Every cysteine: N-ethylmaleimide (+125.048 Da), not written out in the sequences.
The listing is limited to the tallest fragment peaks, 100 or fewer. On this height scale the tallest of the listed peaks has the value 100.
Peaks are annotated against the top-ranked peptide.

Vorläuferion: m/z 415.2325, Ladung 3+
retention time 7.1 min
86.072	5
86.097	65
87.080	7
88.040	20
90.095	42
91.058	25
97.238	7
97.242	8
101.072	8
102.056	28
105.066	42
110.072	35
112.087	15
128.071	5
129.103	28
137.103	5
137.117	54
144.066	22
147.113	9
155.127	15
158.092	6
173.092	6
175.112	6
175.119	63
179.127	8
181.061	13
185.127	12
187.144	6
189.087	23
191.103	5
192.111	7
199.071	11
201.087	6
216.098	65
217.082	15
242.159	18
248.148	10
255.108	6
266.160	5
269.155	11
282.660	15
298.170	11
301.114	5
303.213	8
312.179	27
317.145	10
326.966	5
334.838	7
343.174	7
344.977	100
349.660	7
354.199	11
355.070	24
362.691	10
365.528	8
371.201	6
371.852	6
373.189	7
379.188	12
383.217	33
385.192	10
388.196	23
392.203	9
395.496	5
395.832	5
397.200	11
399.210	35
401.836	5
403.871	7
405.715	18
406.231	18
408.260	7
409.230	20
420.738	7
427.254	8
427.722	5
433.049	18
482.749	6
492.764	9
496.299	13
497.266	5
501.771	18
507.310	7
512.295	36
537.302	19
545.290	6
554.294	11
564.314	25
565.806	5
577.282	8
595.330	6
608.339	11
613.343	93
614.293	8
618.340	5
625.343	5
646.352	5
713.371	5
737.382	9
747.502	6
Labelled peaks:
ion	m/z
y1 +K[+8.0142]	155.13
y2 +S	242.16
y3 +E	371.20
y4 +K[+8.0142]	507.31
y6^2+ +AE	354.20
y8^2+ +QE	482.75
y9^2+ +R[+10.0083]	565.81
b3 +LR[+10.0083]Q	408.26
b4 +E	537.30
b4^2+	269.16
b5 +A	608.34
b6 +E	737.38
b8^2+ +K[+8.0142]E	501.77
b9^2+ +S	545.29
y1-H2O	137.12
y5-H2O	618.34
b8-H2O^2+	492.76
parent-H2O^3+	409.23
Imm-L/I	86.10
Imm-Q	101.07
Imm-E	102.06
Proposed peptide: LR[+10.0083]QEAEK[+8.0142]ESK[+8.0142]
Estimated confidence: fairly high
Modifications: a heavy SILAC label on R2, a heavy SILAC label on K7 and a heavy SILAC label on K10
Calculated mass: 1242.6778 Da
Matched intensity: 21%
Cleavages seen: 9 of 9
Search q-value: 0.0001
Neutral mass: 1242.676 Da

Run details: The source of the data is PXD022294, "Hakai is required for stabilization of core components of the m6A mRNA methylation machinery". The sample originates from Drosophila melanogaster. Sample details: strain: S2R+; material: cells; silac mix: Hakai knockdown (heavy) vs lacZ control knockdown (light), forward. For digestion, trypsin was used. Acquisition: HCD on Q Exactive Plus.